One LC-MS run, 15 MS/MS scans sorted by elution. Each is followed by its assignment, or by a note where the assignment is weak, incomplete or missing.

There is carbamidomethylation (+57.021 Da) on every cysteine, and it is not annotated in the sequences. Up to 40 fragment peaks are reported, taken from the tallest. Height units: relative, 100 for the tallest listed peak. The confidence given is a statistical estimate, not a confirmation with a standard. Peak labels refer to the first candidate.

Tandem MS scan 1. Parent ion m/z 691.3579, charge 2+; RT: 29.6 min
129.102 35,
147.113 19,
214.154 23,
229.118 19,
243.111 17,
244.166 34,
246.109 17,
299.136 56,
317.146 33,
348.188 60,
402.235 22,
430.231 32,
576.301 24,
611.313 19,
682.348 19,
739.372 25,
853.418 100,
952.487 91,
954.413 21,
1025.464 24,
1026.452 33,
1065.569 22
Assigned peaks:
147.113 y(1) +K
244.166 y(2) +P
611.313 y(5) +HET
682.348 y(6) +A
739.372 y(7) +G
853.418 y(8) +N
952.487 y(9) +V
1065.569 y(10) +L
246.109 b(3) +SGT
317.146 b(4) +A
430.231 b(5) +L
129.102 y(1)-H2O
299.136 b(4)-H2O
402.235 a(5)
Suggested sequence: SGTALVNGAHETPK, probability 99%

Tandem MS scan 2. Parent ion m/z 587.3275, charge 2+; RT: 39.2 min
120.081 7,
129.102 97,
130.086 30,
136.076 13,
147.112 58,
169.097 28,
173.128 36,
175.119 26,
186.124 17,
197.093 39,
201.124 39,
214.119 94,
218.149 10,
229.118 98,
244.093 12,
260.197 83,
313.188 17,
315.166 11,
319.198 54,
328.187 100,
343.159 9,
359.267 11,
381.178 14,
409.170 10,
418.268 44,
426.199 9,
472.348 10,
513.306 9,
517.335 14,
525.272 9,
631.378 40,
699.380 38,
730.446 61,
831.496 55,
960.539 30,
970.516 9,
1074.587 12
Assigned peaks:
147.112 y(1) +K
218.149 y(2) +A
319.198 y(3) +T
418.268 y(4) +V
517.335 y(5) +V
631.378 y(6) +N
730.446 y(7) +V
831.496 y(8) +T
960.539 y(9) +E
1074.587 y(10) +N
214.119 b(2) +VN
343.159 b(3) +E
129.102 y(1)-H2O
130.086 y(1)-NH3
201.124 y(2)-NH3
197.093 b(2)-NH3
426.199 b(4)-H2O
525.272 b(5)-H2O
186.124 a(2)
315.166 a(3)
244.093 internal NE
313.188 internal VNV
Suggested sequence: VNETVNVVTAK, probability 99%

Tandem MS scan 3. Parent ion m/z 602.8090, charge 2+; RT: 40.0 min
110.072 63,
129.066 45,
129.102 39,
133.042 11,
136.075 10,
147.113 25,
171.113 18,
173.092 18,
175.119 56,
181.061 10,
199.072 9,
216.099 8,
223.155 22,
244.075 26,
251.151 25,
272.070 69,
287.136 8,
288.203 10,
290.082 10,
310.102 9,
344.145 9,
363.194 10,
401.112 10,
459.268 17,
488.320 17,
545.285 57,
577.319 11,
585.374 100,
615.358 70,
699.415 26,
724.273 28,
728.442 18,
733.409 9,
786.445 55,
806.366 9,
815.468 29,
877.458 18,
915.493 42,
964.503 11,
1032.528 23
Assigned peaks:
175.119 y(1) +R
459.268 y(4) +AVN
615.358 y(6) +GV
728.442 y(7) +I
815.468 y(8) +S
1032.528 y(10) +GC
173.092 b(2) +AT
133.042 C(cam) immonium
Suggested sequence: ATGCSIGVAVNR, probability 99%
Another precursor seems to contribute: ECESNPSILR/2 at m/z 602.79, with y(2) 288.203, b(2) 290.082, y(4) 488.320, y(5) 585.374, y(6) 699.415, y(7) 786.445, y(8) 915.493

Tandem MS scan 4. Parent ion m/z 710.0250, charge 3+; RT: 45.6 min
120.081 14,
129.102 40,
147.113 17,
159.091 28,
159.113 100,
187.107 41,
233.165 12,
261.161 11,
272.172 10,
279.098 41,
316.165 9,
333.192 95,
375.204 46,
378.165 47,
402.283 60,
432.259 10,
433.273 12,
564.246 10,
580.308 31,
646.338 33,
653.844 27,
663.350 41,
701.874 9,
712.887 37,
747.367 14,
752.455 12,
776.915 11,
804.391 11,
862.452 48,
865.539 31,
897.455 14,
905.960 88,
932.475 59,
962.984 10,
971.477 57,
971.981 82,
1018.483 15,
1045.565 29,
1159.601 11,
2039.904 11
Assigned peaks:
272.172 y(2) +PR
752.455 y(6)
865.539 y(7) +I
433.273 y(7)^2+
663.350 y(12)^2+
712.887 y(13)^2+ +V
776.915 y(14)^2+ +Q
862.452 y(16)^2+ +GN
905.960 y(17)^2+ +S
971.477 y(18)^2+ +M
187.107 b(2) +SV
897.455 y(17)-NH3^2+
159.113 a(2)
971.981 y(18)^2+ M+1
Suggested sequence: SVMSGNQVSSGNDIPVQRPR, probability 90%

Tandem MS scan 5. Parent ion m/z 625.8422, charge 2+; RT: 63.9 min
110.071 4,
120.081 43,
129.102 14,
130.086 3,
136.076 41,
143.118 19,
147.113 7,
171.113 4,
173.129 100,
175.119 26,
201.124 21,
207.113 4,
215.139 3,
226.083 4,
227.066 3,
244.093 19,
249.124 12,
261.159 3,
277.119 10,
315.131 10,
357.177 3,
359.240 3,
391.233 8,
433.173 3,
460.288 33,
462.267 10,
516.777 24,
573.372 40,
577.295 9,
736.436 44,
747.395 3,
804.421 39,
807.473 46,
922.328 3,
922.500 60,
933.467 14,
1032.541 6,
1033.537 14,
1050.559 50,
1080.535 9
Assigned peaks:
175.119 y(1) +R
359.240 y(3) +AI
460.288 y(4) +T
573.372 y(5) +I
736.436 y(6) +Y
807.473 y(7) +A
922.500 y(8) +D
1050.559 y(9) +Q
201.124 b(2) +SI
1032.541 y(9)-H2O
1033.537 y(9)-NH3
516.777 y(9)-H2O^2+
173.129 a(2)
215.139 internal IT
244.093 internal QD
315.131 internal QDA
357.177 internal IQD
136.076 Y immonium
Suggested sequence: SIQDAYITAIR, probability 99%
Another precursor seems to contribute: GIFEGGLDSTVR/2 at m/z 625.82, with b(2) 171.113, y(4) 462.267, y(5) 577.295, y(7) 747.395, y(8) 804.421, y(9) 933.467, y(10) 1080.535

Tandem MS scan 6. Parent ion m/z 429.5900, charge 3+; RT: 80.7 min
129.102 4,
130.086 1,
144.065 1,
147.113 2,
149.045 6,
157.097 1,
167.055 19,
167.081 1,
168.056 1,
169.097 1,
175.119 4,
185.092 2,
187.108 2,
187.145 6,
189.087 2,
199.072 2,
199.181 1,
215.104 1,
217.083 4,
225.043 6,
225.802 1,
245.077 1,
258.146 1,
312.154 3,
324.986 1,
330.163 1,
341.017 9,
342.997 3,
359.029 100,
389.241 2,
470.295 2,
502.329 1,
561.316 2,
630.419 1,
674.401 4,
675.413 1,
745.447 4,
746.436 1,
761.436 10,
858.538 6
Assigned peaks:
147.113 y(1) +K
389.241 y(3) +LE
502.329 y(4) +L
630.419 y(5) +K
745.447 y(6) +D
858.538 y(7) +I
215.104 b(2) +VD
129.102 y(1)-H2O
130.086 y(1)-NH3
258.146 y(2)-H2O
187.108 a(2)
Suggested sequence: VDTLIDKLLEK, probability 90%

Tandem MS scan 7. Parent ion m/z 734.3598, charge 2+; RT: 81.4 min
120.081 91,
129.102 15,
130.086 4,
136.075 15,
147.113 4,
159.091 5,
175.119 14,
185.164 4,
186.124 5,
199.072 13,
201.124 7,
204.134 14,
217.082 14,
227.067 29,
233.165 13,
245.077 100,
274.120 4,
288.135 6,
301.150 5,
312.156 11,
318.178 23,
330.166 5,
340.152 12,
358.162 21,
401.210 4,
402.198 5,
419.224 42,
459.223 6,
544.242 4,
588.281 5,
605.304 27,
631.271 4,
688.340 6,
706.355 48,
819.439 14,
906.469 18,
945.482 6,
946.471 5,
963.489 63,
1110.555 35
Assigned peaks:
147.113 y(1) +K
204.134 y(2) +G
318.178 y(3) +N
419.224 y(4) +T
605.304 y(5) +W
706.355 y(6) +T
819.439 y(7) +I
906.469 y(8) +S
963.489 y(9) +G
1110.555 y(10) +F
245.077 b(2) +ED
358.162 b(3) +L
129.102 y(1)-H2O
130.086 y(1)-NH3
186.124 y(2)-H2O
301.150 y(3)-NH3
402.198 y(4)-NH3
588.281 y(5)-NH3
688.340 y(6)-H2O
945.482 y(9)-H2O
946.471 y(9)-NH3
227.067 b(2)-H2O
340.152 b(3)-H2O
544.242 b(5)-H2O
631.271 b(6)-H2O
217.082 a(2)
330.166 a(3)
201.124 internal SI
288.135 internal TW
120.081 F immonium
159.091 W immonium
Suggested sequence: EDLFGSITWTNGK, probability 99%

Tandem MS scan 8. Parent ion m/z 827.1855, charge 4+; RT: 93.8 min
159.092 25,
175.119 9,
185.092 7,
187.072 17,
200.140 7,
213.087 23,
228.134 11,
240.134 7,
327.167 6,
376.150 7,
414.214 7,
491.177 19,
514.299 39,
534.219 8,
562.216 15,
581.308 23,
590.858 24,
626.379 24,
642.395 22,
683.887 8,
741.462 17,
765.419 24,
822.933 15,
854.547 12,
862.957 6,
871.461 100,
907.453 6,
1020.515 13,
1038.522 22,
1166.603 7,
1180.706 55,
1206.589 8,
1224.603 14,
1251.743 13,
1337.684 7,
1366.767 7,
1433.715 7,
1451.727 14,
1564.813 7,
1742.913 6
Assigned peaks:
175.119 y(1) +R
514.299 y(4) +PLE
642.395 y(5) +K
741.462 y(6) +V
854.547 y(7) +L
1180.706 y(10) +PTQ
590.858 y(10)^2+
1251.743 y(11) +A
626.379 y(11)^2+
1366.767 y(12) +D
683.887 y(12)^2+
765.419 y(13)^2+ +Y
822.933 y(14)^2+ +D
871.461 y(15)^2+ +P
581.308 y(15)^3+
187.072 b(2) +EG
1038.522 b(11)
1224.603 b(12) +W
1337.684 b(13) +L
1451.727 b(14) +N
1564.813 b(15) +I
1020.515 b(11)-H2O
1206.589 b(12)-H2O
1433.715 b(14)-H2O
185.092 internal PD-CO
200.140 internal LN-CO
213.087 internal PD
228.134 internal LN
327.167 internal PTQ
376.150 internal PDY
414.214 internal WLN
491.177 internal PDYD
562.216 internal PDYDA
159.092 W immonium
Suggested sequence: EGVSTAVSHGLWLNIPDYDAPTQLVKPLER, probability 99%

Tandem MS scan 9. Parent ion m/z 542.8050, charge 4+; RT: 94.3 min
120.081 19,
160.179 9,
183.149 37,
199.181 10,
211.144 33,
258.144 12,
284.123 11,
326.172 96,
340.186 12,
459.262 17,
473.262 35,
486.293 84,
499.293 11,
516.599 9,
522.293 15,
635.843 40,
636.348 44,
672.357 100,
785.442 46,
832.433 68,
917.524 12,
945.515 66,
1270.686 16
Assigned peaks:
486.293 y(4)
672.357 y(6) +GE
785.442 y(7) +I
832.433 b(7)
945.515 b(8) +I
473.262 b(8)^2+
1270.686 b(11) +PLD
635.843 b(11)^2+
258.144 y(2)-H2O
917.524 a(8)
183.149 internal IP-CO
211.144 internal IP
284.123 internal GEP
326.172 internal PLD
340.186 internal EIP
120.081 F immonium
636.348 b(11)^2+ M+1
Suggested sequence: RKVDGFEIPLDLIGEPLEK, probability 90%

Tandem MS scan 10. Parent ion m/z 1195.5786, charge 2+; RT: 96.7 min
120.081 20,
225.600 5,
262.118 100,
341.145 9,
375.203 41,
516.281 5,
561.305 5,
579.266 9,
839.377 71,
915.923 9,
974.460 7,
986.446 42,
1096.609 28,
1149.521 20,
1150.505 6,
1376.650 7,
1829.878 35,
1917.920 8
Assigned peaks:
579.266 y(5)
839.377 y(7) +PY
986.446 y(8) +F
1149.521 y(9) +Y
1376.650 y(11) +NL
1829.878 y(16)
262.118 b(2) +FN
375.203 b(3) +I
561.305 b(5) +VS
341.145 internal PGAD
120.081 F immonium
Suggested sequence: FNIVSPGADINLYFPYSESEK, probability 90%

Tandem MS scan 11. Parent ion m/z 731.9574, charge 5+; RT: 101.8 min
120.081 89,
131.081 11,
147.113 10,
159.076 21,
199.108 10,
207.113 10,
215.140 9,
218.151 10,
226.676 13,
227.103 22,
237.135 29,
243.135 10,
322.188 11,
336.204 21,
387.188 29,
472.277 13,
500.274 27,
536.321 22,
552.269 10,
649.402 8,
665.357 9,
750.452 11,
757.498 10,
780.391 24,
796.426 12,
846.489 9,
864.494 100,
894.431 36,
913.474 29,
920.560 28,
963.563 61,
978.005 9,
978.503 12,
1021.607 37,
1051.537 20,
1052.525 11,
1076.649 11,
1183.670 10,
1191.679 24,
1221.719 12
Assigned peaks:
147.113 y(1) +K
218.151 y(2) +A
846.489 y(8)
1183.670 y(11) +SLH
796.426 y(15)^2+
913.474 y(17)^2+ +SF
978.005 y(18)^2+ +E
1051.537 y(19)^2+ +F
237.135 b(2) +VH
336.204 b(3) +V
552.269 b(5) +TD
665.357 b(6) +L
780.391 b(7) +D
894.431 b(8) +N
120.081 F immonium
978.503 y(18)^2+ M+1
Suggested sequence: VHVTDLDNPEEASFFESFEAAHSLHDLSSLIAK, probability 90%
Another precursor seems to contribute: SALDLVNTITIFR/2 at m/z 731.92, with b(2) 159.076, y(2) 322.188, b(4) 387.188, b(5) 500.274, y(4) 536.321, y(5) 649.402, y(6) 750.452, y(7) 864.494, y(8) 963.563, y(9) 1076.649, y(10) 1191.679

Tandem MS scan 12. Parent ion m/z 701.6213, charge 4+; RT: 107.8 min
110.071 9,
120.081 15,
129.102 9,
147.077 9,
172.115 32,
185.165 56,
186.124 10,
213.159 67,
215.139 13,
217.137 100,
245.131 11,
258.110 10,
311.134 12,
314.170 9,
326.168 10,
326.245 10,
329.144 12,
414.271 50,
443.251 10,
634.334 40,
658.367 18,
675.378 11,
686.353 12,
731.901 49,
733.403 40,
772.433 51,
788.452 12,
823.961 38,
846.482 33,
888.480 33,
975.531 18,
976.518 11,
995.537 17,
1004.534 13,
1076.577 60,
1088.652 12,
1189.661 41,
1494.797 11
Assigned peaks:
414.271 y(4)
675.378 y(6) +NF
772.433 y(7) +P
658.367 y(12)^2+
731.901 y(13)^2+ +F
823.961 y(15)^2+ +AI
888.480 y(16)^2+ +E
245.131 b(2) +MI
686.353 b(7)
129.102 y(1)-H2O
186.124 y(2)-H2O
217.137 a(2)
258.110 internal EAG
314.170 internal IEA
329.144 internal EAGA
110.071 H immonium
120.081 F immonium
Suggested sequence: MIEAGALENVEAIFGLHVHPNFPLGK, probability 90%

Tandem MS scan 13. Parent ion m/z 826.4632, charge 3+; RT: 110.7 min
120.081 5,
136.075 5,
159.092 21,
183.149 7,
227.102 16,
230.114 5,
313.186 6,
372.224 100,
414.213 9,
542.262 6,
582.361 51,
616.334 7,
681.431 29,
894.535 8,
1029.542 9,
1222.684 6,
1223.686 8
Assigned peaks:
372.224 y(4)
582.361 y(6) +PI
681.431 y(7) +V
894.535 y(9) +NV
1222.684 y(12) +AQE
616.334 b(6)
1029.542 b(9) +LNW
230.114 internal TQ
313.186 internal IAQ
414.213 internal LNW
159.092 W immonium
1223.686 y(12) M+1
Suggested sequence: TSTQVVLNWLIAQENVVPIPGAK, probability 90%

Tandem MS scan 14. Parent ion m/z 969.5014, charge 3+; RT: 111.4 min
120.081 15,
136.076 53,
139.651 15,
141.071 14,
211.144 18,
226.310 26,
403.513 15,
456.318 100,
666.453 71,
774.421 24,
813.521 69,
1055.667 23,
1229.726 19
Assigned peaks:
456.318 y(4)
666.453 y(6) +PL
813.521 y(7) +F
1055.667 y(9) +EI
1229.726 y(11) +SS
211.144 internal PL
120.081 F immonium
Suggested sequence: SGVCSTPMEVTSSQLISSEIFPLPLVK, probability 60%

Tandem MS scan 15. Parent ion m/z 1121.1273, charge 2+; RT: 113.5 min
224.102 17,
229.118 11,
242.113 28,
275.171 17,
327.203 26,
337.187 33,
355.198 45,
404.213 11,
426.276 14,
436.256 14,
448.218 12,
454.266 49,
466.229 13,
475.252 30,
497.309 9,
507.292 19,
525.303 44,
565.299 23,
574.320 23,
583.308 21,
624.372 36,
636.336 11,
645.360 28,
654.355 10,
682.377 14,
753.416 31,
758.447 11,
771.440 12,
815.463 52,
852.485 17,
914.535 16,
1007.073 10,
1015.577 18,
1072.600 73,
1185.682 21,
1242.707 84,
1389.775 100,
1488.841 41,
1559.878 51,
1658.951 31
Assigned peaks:
275.171 y(3) +GAK
404.213 y(4) +E
475.252 y(5) +A
574.320 y(6) +V
645.360 y(7) +A
758.447 y(8) +L
815.463 y(9) +G
914.535 y(10) +V
1015.577 y(11) +T
1072.600 y(12) +G
1185.682 y(13) +L
1242.707 y(14) +G
1389.775 y(15) +F
1488.841 y(16) +V
1559.878 y(17) +A
1658.951 y(18) +V
1007.073 y(22)^2+
229.118 b(2) +VE
583.308 b(6)
682.377 b(7) +V
753.416 b(8) +A
852.485 b(9) +V
771.440 y(17)-H2O^2+
565.299 b(6)-H2O
224.102 internal PGS-H2O
242.113 internal PGS
355.198 internal PGSI
454.266 internal PGSIV
525.303 internal PGSIVA
Suggested sequence: VEPGSIVAVFGLGTVGLAVAEGAK, probability 99%

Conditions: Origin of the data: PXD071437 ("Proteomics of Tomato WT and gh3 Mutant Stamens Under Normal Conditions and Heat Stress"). Organism: Solanum lycopersicum. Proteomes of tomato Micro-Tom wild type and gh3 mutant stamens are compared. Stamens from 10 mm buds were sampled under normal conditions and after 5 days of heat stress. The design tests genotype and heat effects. The sample: strain: Micro-Tom; material: stamens from 10 mm floral buds. enzyme=trypsin. Measured on Q Exactive.